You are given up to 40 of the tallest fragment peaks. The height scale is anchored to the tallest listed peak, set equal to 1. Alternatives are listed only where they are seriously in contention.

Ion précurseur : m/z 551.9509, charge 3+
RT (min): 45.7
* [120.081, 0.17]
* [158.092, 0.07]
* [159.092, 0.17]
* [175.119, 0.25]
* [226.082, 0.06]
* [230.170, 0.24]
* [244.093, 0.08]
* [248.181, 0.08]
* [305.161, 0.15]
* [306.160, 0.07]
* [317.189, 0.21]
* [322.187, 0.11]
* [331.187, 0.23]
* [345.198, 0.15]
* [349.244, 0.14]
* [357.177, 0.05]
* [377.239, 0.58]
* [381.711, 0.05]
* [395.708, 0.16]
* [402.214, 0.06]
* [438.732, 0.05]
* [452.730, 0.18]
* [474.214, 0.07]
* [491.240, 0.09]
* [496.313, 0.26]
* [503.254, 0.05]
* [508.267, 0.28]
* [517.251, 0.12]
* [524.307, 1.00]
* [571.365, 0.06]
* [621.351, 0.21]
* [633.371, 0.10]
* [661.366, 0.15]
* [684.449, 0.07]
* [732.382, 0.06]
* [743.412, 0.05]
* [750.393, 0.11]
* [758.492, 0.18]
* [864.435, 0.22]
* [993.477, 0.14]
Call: (tmt)-FFHENEIWFR [99%]
Theoretical neutral mass: 1652.8303 Da
Precursor mass error: +0.4 ppm
Matched intensity: 82%
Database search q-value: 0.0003
Protein: Coagulation factor XII (F12, D3ZTE0)
Position in protein: 142-151
Order taken from the database: none
Peak annotations: 120.081 (imm. F), 158.092 (y1-NH3), 159.092 (imm. W), 175.119 (y1), 226.082 (internal EN-H2O), 230.170 (intact tag), 244.093 (internal EN), 305.161 (y2-NH3), 322.187 (y2), 331.187 (b3²⁺), 349.244 (a1), 357.177 (internal NEI), 377.239 (b1), 395.708 (b4²⁺), 452.730 (b5²⁺), 491.240 (y3-NH3), 496.313 (a2), 508.267 (y3), 517.251 (b6²⁺), 524.307 (b2), 621.351 (y4), 633.371 (a3), 661.366 (b3), 732.382 (y5-H2O), 750.393 (y5), 864.435 (y6), 993.477 (y7)

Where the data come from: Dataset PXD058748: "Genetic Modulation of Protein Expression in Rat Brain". Sample organism: Rattus norvegicus. Proteins were cut into peptides with trypsin. The measurements used Orbitrap Fusion as the mass spectrometer and HCD for fragmentation.